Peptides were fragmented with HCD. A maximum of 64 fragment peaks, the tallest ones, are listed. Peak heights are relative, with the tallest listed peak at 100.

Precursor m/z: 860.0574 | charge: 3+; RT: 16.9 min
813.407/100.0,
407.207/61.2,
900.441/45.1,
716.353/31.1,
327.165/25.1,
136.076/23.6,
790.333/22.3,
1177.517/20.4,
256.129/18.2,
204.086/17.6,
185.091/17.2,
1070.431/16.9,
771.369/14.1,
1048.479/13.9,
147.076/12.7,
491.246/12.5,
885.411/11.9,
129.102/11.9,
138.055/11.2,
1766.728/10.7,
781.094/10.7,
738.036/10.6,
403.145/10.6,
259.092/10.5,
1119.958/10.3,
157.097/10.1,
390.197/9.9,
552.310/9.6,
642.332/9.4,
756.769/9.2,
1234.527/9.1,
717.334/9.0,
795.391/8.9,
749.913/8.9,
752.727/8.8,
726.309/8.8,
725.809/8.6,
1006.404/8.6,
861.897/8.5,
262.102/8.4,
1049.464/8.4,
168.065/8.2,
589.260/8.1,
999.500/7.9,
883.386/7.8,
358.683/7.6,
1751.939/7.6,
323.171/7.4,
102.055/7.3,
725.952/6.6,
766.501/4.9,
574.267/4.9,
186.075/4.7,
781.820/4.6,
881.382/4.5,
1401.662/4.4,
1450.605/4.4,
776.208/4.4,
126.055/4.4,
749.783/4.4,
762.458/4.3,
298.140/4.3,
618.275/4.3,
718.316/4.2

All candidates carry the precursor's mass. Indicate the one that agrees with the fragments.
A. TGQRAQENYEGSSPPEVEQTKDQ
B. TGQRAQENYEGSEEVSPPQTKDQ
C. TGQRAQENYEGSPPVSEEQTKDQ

Choice B, TGQRAQENYEGSEEVSPPQTKDQ. Matching b and y ions: 12 for A, 22 for B and 12 for C.

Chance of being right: 0.99
Fragment matches: 813.407: y7 | 407.207: y7^2 | 900.441: y8 | 716.353: y6 | 327.165: internal-PQT | 136.076: imm(Y) | 790.333: b14^2 | 1177.517: b10 | 185.091: internal-SP | 771.369: b7 | 1048.479: b9 | 147.076: y1 | 491.246: y4 | 885.411: b8 | 403.145: internal-EGSE | 259.092: internal-EE | 157.097: internal-SP-CO | 390.197: y3 | 552.310: internal-PPQTK | 642.332: b6 | 1234.527: b11 | 795.391: y7-H2O | 726.309: b13^2 13C | 725.809: b13^2 | 262.102: y2 | 589.260: b10^2 | 999.500: y9 | 883.386: b16^2 | 358.683: y6^2 | 323.171: internal-PPQ | 102.055: imm(E) | 781.820: b14-NH3^2 | 1401.662: y13 | 1450.605: b13